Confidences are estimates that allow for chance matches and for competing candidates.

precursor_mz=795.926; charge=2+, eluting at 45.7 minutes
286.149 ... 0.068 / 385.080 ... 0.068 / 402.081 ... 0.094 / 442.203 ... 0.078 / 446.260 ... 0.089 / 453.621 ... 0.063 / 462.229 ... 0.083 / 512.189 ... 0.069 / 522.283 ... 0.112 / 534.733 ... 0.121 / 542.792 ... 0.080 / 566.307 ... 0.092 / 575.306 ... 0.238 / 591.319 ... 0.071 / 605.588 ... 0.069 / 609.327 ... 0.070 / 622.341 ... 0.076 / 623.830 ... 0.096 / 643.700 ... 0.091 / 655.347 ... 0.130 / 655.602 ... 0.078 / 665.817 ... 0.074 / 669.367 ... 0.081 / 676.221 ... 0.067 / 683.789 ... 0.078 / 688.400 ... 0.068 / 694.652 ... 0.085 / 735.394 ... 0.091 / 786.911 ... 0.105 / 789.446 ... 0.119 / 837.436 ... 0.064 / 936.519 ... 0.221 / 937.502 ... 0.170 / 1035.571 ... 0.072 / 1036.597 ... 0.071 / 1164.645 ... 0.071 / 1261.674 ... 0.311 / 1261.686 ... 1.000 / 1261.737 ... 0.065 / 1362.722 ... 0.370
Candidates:
1. DLTPEVFTLLNSNK: 99%
Modified residues: none
Molecular formula: C71H115N17O24
Monoisotopic mass: 1589.8301 Da
Share of listed intensity explained: 34%
Bonds covered: 9 of 13
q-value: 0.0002
Observed mass: 1589.837 Da
Order not fixed by the main ion series: D1-L2, N11-K14
Labelled peaks: y4 462.229, y5 575.306, y11-H2O 2+ 622.341, y6 688.400, precursor-H2O 2+ 786.911, y7 789.446, y8 936.519, y9 1035.571, y10 1164.645, y11 1261.674, y12 1362.722

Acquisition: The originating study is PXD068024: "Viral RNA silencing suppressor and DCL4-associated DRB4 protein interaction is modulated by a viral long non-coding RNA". Biological source: Nicotiana benthamiana. The study searches for host protein partners of the beet necrotic yellow vein virus silencing suppressor p14 in Nicotiana benthamiana leaves. Partners were captured by anti-Flag immunoprecipitation of transiently expressed Flag-p14 (against untagged p14) and by TurboID proximity labelling of TurboID-EYFP-p14 (against TurboID-EYFP), three biological replicates per construct, followed by LC-MS/MS. Conditions of this sample: material: leaf; treatment: TurboID-EYFP-p14 (bait); extract: streptavidin enrichment of biotinylated proteins; dose: 200 µM biotin; time: 40 h post-infiltration plus 6 h biotin; method: timsTOF Pro 2, DDA. The peptides come from proteins digested with trypsin.